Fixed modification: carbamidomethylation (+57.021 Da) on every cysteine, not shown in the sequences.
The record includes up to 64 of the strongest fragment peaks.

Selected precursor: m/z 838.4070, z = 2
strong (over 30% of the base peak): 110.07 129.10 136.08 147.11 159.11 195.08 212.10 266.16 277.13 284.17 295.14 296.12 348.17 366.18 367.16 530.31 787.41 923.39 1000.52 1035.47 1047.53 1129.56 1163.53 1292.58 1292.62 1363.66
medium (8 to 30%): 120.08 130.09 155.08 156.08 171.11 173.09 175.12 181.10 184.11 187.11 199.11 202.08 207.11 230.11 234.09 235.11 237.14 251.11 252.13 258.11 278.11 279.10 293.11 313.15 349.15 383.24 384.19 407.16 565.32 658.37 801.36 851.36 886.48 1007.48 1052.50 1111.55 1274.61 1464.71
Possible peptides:
1) NPTAYENVEQFVHK, probability 0.99
Modifications: none
Interpreted peaks:
ion	m/z
imm. H	110.07
imm. F	120.08
y1-H2O	129.10
y1-NH3	130.09
imm. Y	136.08
y1	147.11
internal-TA-H2O	155.08
internal-PT-CO	171.11
internal-TA	173.09
internal-PT-H2O	181.10
a2	184.11
b2-NH3	195.08
internal-PT	199.11
internal-AY-CO	207.11
b2	212.10
internal-EQ-CO	230.11
internal-AY	235.11
internal-VH	237.14
internal-EQ	258.11
y2-H2O	266.16
y2	284.17
internal-YE	293.11
b3-H2O	295.14
b3-NH3	296.12
b3	313.15
b4-H2O	366.18
b4-NH3	367.16
y3	383.24
b4	384.19
internal-YEN	407.16
y4	530.31
y5	658.37
y6	787.41
y7	886.48
y8	1000.52
y9-H2O	1111.55
y9	1129.56
y10-H2O	1274.61
y10	1292.62
y11	1363.66
y12	1464.71

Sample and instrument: The study's record names Spodoptera frugiperda and Trichoplusia ni. Experimental condition: strain: Sf21; material: cells; extract: tryptic peptides, high pH reversed-phase prefractionated; method: MaxQuant Andromeda peak list, HCD FTMS. enzyme=trypsin. Processing: isotope clusters collapsed and converted to charge 1; other peaks left as measured.